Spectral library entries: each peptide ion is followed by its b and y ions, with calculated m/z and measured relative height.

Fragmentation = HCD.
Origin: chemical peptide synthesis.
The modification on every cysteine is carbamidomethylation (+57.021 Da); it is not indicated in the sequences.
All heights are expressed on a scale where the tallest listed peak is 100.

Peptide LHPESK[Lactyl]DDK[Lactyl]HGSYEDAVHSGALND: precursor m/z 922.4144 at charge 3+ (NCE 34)
134.045	1	y1
248.088	5	y2
251.150	100	b2
348.203	1	b3
361.172	2	y3
477.246	1	b4
489.230	1	y5
576.262	3	y6
713.321	20	y7
786.340	1	y15 2+
812.390	3	y8
883.427	4	y9
886.398	3	y16 2+
943.911	1	y17 2+
977.427	2	b16 2+
994.448	2	b8
998.454	3	y10
1001.425	1	y18 2+
1026.961	2	b17 2+
1127.496	3	y11
1144.999	3	y20 2+
1194.564	2	b9
1209.520	1	y21 2+
1258.046	15	y22 2+
1259.578	7	b22 2+
1290.560	2	y12
1377.592	2	y13
1434.613	9	y14
1571.672	4	y15
1771.788	2	y16
1886.815	1	y17

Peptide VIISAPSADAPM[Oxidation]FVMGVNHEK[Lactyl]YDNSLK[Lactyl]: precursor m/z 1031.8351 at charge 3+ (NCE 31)
110.071	2	y1 2+
210.129	1	y3 2+
213.160	100	b2
219.134	2	y1
326.244	29	b3
406.195	11	y6 2+
413.276	5	b4
484.313	7	b5
506.253	2	y7 2+
533.293	1	y4
648.320	3	y5
668.398	1	b7
774.370	2	y12 2+
889.425	4	y14 2+
1011.499	1	y7
1036.477	6	y16 2+
1085.003	32	y17 2+
1120.522	5	y18 2+
1140.542	6	y8
1178.035	5	y19 2+
1213.554	13	y20 2+
1257.070	10	y21 2+
1277.601	5	y9
1305.596	73	y22 2+
1341.115	12	y23 2+
1384.631	11	y24 2+
1441.173	5	y25 2+
1490.712	1	y11
1547.734	5	y12

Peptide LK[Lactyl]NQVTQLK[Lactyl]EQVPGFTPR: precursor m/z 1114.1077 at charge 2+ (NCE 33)
175.119	19	y1
272.172	14	y2
314.207	26	b2
373.219	10	y3
428.250	9	b3
520.288	1	y4
556.309	12	b4
577.309	5	y5
655.377	5	b5
674.362	100	y6
736.399	1	y12 2+
756.425	2	b6
773.430	17	y7
884.484	6	b7
901.489	15	y8
997.568	4	b8
1030.532	25	y9
1230.648	40	y10
1326.726	2	b10
1343.732	23	y11
1454.785	6	b11
1471.790	15	y12
1572.838	53	y13
1671.906	13	y14
1799.965	3	y15
1914.008	8	y16

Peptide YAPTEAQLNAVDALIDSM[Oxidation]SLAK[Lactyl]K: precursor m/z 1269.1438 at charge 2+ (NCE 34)
147.113	32	y1
347.229	81	y2
418.266	88	y3
531.350	28	y4
618.382	59	y5
633.288	35	b6
852.450	100	y7
967.477	99	y8
1080.561	58	y9
1193.645	34	y10
1264.682	41	y11
1379.709	78	y12
1478.777	48	y13
1549.814	43	y14
1663.857	50	y15

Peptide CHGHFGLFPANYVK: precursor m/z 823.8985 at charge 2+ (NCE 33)
147.113	41	y1
246.181	27	y2
298.097	100	b2
355.118	34	b3
409.245	17	y3
478.713	19	b8 2+
492.177	28	b4
523.287	22	y4
527.240	17	b9 2+
562.758	21	b10 2+
619.780	39	b11 2+
639.246	23	b5
691.377	69	y6
701.311	14	b12 2+
809.351	44	b7
838.446	19	y7
956.420	92	b8
1008.551	42	y9
1124.509	9	b10
1155.620	22	y10
1238.552	30	b11
1292.679	14	y11
1349.700	32	y12
1401.616	12	b12